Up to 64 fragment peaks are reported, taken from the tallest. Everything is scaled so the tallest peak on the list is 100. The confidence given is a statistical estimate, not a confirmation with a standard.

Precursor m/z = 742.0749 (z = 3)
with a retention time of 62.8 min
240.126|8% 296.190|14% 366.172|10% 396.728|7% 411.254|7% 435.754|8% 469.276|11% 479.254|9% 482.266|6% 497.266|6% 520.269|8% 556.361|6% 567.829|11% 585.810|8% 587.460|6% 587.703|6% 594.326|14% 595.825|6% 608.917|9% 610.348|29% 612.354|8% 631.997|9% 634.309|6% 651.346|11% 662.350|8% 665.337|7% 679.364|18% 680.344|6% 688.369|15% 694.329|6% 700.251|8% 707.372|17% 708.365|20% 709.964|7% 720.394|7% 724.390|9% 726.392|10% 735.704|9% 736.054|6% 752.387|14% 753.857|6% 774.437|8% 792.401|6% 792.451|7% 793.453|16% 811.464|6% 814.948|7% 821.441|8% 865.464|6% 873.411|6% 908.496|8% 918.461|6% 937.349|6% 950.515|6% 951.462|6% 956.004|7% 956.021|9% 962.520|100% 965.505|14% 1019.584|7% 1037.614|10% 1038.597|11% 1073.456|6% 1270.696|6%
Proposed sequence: ISIPANTLINPQPITTFQQK
Reliability: good
Other possibilities: -
Modifications: none
Mass error: -10.5 ppm
Backbone bonds with an ion: 8 of 19
Order not fixed by the main ion series: I1-I3, A5-N6, T7-N10, P11-Q12, T16-K20
Ions assigned: {"b3-18": 296.19, "b4": 411.25, "int(PANTL)": 497.27, "y10-17^2": 585.81, "y10^2": 594.33, "int(PANTLI)": 610.35, "y5-17": 634.31, "y5": 651.35, "b7-18": 679.36, "b7-17": 680.34, "y6": 752.39, "b8-18": 792.45, "b8-17": 793.45, "y14^2": 814.95, "y7": 865.46, "y17^2": 956.02, "y8": 962.52, "b10-18": 1019.58, "b10": 1037.61}

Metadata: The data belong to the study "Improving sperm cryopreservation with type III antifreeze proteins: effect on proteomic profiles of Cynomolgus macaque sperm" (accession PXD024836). Conditions of this sample: organism: Macaca fascicularis; material: sperm. Protein digestion was performed with trypsin. Acquired on timsTOF Pro.